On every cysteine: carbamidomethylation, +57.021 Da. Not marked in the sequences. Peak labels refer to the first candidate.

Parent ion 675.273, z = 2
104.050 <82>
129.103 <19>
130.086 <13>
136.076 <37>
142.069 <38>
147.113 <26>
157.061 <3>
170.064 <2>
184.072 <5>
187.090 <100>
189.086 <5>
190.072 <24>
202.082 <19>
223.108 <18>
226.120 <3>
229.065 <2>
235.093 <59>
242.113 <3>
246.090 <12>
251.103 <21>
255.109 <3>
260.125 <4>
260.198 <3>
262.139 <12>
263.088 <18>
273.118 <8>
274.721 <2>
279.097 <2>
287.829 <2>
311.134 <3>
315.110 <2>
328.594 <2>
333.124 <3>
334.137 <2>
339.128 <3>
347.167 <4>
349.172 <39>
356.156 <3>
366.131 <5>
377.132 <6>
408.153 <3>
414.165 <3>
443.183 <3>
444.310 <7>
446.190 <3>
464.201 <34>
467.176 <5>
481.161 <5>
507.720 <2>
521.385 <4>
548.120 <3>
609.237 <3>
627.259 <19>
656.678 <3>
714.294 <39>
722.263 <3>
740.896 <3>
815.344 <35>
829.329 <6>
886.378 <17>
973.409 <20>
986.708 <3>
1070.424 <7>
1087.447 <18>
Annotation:
y_1 +K 147.113
y_2 +D 262.139
y_3 +S 349.172
y_4 +D 464.201
y_5 +Y 627.259
y_6 +S 714.294
y_7 +T 815.344
y_8 +A 886.378
y_9 +S 973.409
y_10 +N 1087.447
b_2 +MM 263.088
b_3 +N 377.132
y_1-H2O 129.103
y_1-NH3 130.086
y_4-H2O 446.190
y_10-NH3 1070.424
a_2 235.093
int NS-H2O 184.072
int TS 189.086
int NS 202.082
int SY-CO 223.108
int SAT-H2O 242.113
int MN 246.090
int SY 251.103
int NSA-H2O 255.109
int SAT 260.125
int NSA 273.118
int YD 279.097
int MNS-H2O 315.110
int MNS 333.124
int SYD 366.131
int TSYD 467.176
M immonium 104.050
Y immonium 136.076
Peptide: MMNSATSYDSDK - 99%
Mods: none; Explained intensity: 71%; Measured neutral mass: 1348.531 Da; Residues whose order the peaks leave open: none

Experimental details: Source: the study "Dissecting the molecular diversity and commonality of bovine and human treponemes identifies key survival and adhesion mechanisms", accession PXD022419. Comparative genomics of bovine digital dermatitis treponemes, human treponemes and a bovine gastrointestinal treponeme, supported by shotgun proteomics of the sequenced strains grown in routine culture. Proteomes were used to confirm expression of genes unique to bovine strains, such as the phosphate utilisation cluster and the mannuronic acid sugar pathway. The sample: material: cell pellet. Enzyme: trypsin. Note that the instrument was Q Exactive.